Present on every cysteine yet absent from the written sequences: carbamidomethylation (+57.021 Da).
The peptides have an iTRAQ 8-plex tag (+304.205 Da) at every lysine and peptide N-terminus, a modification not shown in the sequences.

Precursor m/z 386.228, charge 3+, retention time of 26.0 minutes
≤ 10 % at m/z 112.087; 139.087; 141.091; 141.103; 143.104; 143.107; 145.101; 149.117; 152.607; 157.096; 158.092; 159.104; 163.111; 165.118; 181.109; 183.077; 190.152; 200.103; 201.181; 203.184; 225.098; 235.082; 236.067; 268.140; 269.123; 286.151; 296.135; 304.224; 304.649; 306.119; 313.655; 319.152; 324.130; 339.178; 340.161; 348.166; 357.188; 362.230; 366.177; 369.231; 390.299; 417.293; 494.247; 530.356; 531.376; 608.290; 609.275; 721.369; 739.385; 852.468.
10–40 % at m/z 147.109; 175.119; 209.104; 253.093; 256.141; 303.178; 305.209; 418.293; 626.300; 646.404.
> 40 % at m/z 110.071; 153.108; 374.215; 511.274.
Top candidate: ILDHAQR
P(correct): 0.99
Theoretical neutral mass: 1155.6667 Da
Order not fixed by the main ion series: none
Identified fragments: 175.119 y1, 303.178 y2, 374.215 y3, 511.274 y4, 256.141 y4^2+, 626.300 y5, 313.655 y5^2+, 739.385 y6, 418.293 b1, 531.376 b2, 646.404 b3, 158.092 y1-NH3, 286.151 y2-NH3, 357.188 y3-NH3, 494.247 y4-NH3, 608.290 y5-H2O, 609.275 y5-NH3, 304.649 y5-H2O^2+, 721.369 y6-H2O, 390.299 a1, 181.109 int HA-CO, 200.103 int AQ, 209.104 int HA, 225.098 int DH-CO, 253.093 int DH, 324.130 int DHA, 366.177 int LDH, 110.071 Imm-H, 112.087 Imm-R-NH3

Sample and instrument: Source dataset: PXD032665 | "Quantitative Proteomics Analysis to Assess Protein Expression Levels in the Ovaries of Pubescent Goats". The origin of the sample is Capra hircus. Enzyme: trypsin. Acquisition instrument: Q Exactive HF.